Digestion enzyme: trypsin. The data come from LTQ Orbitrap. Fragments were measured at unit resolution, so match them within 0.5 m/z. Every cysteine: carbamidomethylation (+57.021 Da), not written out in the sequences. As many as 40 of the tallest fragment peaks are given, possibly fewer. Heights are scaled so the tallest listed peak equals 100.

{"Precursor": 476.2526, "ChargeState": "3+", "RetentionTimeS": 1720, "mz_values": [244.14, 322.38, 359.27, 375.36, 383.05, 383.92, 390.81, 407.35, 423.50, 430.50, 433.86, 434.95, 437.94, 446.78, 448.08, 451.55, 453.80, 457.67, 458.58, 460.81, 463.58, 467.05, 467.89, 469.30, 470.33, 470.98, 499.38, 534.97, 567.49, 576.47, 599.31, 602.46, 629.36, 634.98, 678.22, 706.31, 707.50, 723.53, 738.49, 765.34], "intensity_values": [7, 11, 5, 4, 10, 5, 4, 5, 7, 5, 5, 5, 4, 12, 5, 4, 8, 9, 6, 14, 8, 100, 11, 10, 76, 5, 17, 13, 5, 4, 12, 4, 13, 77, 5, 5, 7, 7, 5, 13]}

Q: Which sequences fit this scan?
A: ASAEAGHPTFALVR
Certainty: very high, 99%

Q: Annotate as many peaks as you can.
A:
634.98 y12 2+
470.33 precursor-H2O 3+
499.38 y9 2+
534.97 y10 2+
599.31 y11 2+
469.30 b6-H2O
359.27 b4
706.31 y6
470.98 y8 2+

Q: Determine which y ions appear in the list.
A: y6, y8, y9, y10, y11 and y12.

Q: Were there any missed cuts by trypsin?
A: No site was missed.